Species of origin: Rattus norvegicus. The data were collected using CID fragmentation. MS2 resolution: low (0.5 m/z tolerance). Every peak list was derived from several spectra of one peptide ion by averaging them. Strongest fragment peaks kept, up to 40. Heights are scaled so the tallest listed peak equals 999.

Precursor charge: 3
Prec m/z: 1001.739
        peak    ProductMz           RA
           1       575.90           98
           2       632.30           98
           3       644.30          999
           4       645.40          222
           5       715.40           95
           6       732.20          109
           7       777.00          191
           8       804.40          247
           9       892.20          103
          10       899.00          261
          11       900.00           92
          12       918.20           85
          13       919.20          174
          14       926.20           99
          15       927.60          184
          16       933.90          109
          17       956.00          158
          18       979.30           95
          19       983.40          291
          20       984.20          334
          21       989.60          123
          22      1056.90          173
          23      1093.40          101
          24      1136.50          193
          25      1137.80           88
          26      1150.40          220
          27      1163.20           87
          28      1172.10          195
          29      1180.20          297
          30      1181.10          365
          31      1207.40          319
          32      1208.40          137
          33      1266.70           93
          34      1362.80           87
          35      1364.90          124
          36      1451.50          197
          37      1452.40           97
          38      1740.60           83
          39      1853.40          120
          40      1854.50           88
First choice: GFAGDGNLC(cam)SDIDEC(cam)ELGSSDC(cam)PPTSSR
Confidence: 90%
Modifications: carbamidomethylation on C9, carbamidomethylation on C15 and carbamidomethylation on C22 | Elemental formula: C118H183N35O51S3 | Calculated mass: 3002.1964 Da | Protein's organism: Rattus norvegicus | Order taken from the database: G1-A3, G4-L8, D11-I12, D13-E14, C15-E16, P23-R28
Peak identities: [(575.90, "y11^2"), (632.30, "y12^2"), (644.30, "y6"), (645.40, "y6 isotope"), (732.20, "b8"), (777.00, "y14^2"), (804.40, "y7"), (892.20, "b9"), (899.00, "y16^2"), (918.20, "b17-18^2"), (919.20, "y8"), (927.60, "b17^2"), (956.00, "b18^2"), (979.30, "b10"), (1056.90, "y19^2"), (1093.40, "y10"), (1136.50, "y20^2"), (1150.40, "y11"), (1180.20, "b22^2"), (1207.40, "b12"), (1208.40, "b12 isotope"), (1364.90, "y25^2"), (1451.50, "b14"), (1452.40, "b14 isotope"), (1740.60, "b16"), (1853.40, "b17"), (1854.50, "b17 isotope")]